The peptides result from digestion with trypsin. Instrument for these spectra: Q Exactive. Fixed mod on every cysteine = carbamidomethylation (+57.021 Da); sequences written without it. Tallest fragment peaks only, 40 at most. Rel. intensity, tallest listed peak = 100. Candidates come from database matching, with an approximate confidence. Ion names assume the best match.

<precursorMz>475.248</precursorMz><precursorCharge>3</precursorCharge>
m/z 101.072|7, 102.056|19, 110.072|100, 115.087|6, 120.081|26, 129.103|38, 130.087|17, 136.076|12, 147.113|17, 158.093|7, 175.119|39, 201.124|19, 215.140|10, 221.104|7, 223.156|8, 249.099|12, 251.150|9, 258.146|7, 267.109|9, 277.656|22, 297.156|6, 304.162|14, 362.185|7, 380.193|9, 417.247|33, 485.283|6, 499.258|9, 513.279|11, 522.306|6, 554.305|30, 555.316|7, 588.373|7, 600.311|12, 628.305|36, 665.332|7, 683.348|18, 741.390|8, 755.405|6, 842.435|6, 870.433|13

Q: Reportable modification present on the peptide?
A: Modifications to report: none.

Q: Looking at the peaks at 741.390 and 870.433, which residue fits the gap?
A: Gap of 129.043 observed, consistent with residue mass 129.043 for glutamate (E).

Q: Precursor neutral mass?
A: 1422.722 Da, found by subtracting 1.00728 from the m/z and multiplying the difference by 3.

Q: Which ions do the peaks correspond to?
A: imm. E = 102.056 | imm. H = 110.072 | y1-17 = 158.093 | y1 = 175.119 | a2 = 201.124 | internal HL-28 = 223.156 | internal EH-18 = 249.099 | internal HL = 251.150 | internal EH = 267.109 | y4(2+) = 277.656 | y2 = 304.162 | internal IEH-18 = 362.185 | internal IEH = 380.193 | y3 = 417.247 | b4 = 499.258 | internal LRNE = 513.279 | y4 = 554.305 | a5 = 600.311 | b5 = 628.305 | y5-18 = 665.332 | y5 = 683.348 | b6 = 741.390 | a7 = 842.435 | b7 = 870.433

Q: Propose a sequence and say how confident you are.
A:
1. DLRNEIEHLER [almost certain]

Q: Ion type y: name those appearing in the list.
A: y1, y2, y3, y4 and y5.

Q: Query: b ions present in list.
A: b4, b5, b6 and b7.